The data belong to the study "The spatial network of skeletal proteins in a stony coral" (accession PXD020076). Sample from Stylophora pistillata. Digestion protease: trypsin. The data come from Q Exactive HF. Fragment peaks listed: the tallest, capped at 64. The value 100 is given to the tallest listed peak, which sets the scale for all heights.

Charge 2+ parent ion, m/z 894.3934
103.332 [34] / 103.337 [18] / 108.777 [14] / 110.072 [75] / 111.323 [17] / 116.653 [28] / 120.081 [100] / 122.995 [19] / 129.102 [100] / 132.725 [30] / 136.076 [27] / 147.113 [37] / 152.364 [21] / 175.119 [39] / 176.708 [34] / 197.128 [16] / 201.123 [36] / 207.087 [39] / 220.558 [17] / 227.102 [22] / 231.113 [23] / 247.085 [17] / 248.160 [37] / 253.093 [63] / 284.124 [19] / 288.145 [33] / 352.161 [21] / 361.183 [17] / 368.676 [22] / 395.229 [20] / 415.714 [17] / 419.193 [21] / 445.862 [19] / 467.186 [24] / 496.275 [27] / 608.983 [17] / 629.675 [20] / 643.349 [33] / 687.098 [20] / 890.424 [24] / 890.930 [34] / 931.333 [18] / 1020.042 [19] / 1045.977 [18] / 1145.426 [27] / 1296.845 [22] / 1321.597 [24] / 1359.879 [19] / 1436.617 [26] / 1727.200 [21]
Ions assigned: immonium F 120.081, y(1)-H2O 129.102, immonium H 110.072, b(2) 253.093, y(2) 248.160, y(1) 147.113, y(5) 643.349, y(4) 496.275, b(10) 1145.426, y(12) 1436.617, b(4) 467.186, y(11) 1321.597, b(3) 352.161, y(3) 395.229, b(8) 931.333
Best hit: HS[Formyl]VDSFDDVDFTFTK - likely or [Formyl]-HSVDSFDDVDFTFTK - long shot
The site of the modification is ambiguous.